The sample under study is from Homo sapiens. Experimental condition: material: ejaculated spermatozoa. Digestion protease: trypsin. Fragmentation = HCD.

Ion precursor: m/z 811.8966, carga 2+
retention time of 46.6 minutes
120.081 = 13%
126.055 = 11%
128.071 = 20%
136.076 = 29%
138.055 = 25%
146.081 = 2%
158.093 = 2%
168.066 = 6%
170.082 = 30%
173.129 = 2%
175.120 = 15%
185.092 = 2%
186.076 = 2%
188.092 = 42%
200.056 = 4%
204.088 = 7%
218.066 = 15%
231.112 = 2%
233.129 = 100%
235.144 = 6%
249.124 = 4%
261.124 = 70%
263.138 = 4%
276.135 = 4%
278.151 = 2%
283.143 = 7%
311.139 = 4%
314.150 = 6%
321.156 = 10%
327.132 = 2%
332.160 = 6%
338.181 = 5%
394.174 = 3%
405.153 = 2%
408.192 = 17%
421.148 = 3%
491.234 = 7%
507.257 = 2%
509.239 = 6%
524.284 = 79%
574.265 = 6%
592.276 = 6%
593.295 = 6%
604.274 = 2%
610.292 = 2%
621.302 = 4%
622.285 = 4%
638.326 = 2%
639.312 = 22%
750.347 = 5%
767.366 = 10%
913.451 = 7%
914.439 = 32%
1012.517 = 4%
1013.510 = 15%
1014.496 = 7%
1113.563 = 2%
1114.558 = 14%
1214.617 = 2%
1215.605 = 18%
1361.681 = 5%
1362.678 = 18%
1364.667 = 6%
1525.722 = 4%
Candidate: PYFTTVFQN[+0.9840]SVYR
Probability correct: 98%
Modifications: deamidation on N9 | Theoretical neutral mass: 1621.7777 Da | Precursor error: +0.6 ppm | Share of listed intensity explained: 69% | Backbone bonds with an ion: 11 of 12 | Protein match: Probable C-mannosyltransferase DPY19L2 (DPY19L2, Q6NUT2) | Protein positions: 741-753 | Organism: Homo sapiens | Observed mass: 1621.779 Da
Annotation: 120.081 -> imm(F), 136.076 -> imm(Y), 158.093 -> y1-17, 175.120 -> y1, 231.112 -> internal-FT-18, 233.129 -> a2, 235.144 -> internal-VY-28, 249.124 -> internal-FT, 261.124 -> b2, 263.138 -> internal-VY, 276.135 -> internal-FQ, 283.143 -> internal-YF-28, 311.139 -> internal-YF, 321.156 -> y2-17, 338.181 -> y2, 408.192 -> b3, 491.234 -> b4-18, 507.257 -> y8^2, 509.239 -> b4, 524.284 -> y4, 592.276 -> b5-18, 610.292 -> b5, 621.302 -> y5-18, 622.285 -> y5-17, 639.312 -> y5, 750.347 -> y6-17, 767.366 -> y6, 914.439 -> y7, 1013.510 -> y8, 1114.558 -> y9, 1215.605 -> y10, 1362.678 -> y11, 1525.722 -> y12